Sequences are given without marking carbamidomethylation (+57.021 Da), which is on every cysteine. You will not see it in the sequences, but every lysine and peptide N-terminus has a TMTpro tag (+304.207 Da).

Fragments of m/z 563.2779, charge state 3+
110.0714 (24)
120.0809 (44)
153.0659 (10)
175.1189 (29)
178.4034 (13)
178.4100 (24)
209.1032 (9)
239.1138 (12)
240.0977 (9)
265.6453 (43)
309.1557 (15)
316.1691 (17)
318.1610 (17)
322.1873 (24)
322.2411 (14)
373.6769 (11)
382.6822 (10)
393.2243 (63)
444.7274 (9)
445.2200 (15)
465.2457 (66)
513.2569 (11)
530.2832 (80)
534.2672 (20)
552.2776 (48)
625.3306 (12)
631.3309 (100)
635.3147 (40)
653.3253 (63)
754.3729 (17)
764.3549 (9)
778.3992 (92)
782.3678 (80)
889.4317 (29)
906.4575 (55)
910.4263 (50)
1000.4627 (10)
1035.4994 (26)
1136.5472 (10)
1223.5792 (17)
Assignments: y5 = 631.3309 | y6 = 778.3992 | y4 = 530.2832 | b4 = 782.3678 | b1 = 465.2457 | b3 = 653.3253 | y3 = 393.2243 | y7 = 906.4575 | b5 = 910.4263 | b2 = 552.2776 | imm F = 120.0809 | y4++ = 265.6453 | b3-H2O = 635.3147 | y1 = 175.1189 | y7-NH3 = 889.4317 | y8 = 1035.4994 | y2 = 322.1873 | imm H = 110.0714 | b2-H2O = 534.2672 | y5++ = 316.1691 | y10 = 1223.5792 | a4 = 754.3729 | y7-NH3++ = 445.2200 | a3 = 625.3306 | TH internal = 239.1138 | y4-NH3 = 513.2569 | y9 = 1136.5472 | b4-H2O = 764.3549 | HA internal = 209.1032 | y7-H2O++ = 444.7274
Putative IDs:
#1 CSTEQFTHAFR (confidence 0.99)
PTMs: only the fixed ones
Elemental formula: C67[13C]7H111N19[15N]2O22S
Precursor error: +0.6 ppm
Intensity explained: 89%
Backbone bonds with an ion: 10 of 10
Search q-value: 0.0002
Taxon: Homo sapiens
Precursor neutral mass: 1686.812 Da

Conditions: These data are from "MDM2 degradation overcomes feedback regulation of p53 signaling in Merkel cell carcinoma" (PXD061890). The sample derives from Homo sapiens. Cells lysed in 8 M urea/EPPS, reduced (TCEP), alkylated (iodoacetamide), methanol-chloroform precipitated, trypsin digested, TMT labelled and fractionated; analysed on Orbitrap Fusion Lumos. The peptides result from digestion with trypsin. Fragment spectra were generated by HCD and measured on Orbitrap Fusion Lumos.